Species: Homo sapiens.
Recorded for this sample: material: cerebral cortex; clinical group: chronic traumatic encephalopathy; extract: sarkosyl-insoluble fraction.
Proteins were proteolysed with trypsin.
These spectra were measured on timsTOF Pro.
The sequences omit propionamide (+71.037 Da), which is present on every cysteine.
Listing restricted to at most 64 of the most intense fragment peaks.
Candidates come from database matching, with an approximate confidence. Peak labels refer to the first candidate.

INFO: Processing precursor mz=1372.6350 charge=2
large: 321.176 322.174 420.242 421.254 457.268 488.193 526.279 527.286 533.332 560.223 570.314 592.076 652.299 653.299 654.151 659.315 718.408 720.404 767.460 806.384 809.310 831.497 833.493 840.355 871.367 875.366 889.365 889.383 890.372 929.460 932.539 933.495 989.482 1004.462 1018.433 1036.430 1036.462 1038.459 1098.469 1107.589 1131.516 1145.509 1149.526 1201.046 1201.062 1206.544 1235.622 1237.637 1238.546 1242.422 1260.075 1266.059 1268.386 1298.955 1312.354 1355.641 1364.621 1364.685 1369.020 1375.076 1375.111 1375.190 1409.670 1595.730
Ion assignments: 321.176 (y3 +SSK) | 420.242 (y4 +V) | 533.332 (y5 +I) | 718.408 (y7 +GQ) | 831.497 (y8 +L) | 932.539 (y9 +T) | 1235.622 (y11 +EC) | 1409.670 (y12 +C) | 1595.730 (y14 +GE) | 1201.046 (y21++) | 457.268 (b4) | 659.315 (b6 +SD) | 889.383 (b8 +DD) | 1036.462 (b9 +F) | 1149.526 (b10 +L) | 1206.544 (b11 +G) | 526.279 (b5-H2O) | 871.367 (b8-H2O) | 1018.433 (b9-H2O) | 1131.516 (b10-H2O)
Best hit: TIELSDDDFLGECECTLGQIVSSK
Match confidence: near certain
Monoisotopic mass: 2743.2568 Da
Error: -0.5 ppm
Explained intensity: 44%
Cleavages seen: 15 of 23
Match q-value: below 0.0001
Protein: Copine-3 (CPNE3, O75131)
Protein positions: 86-109
Taxon: Homo sapiens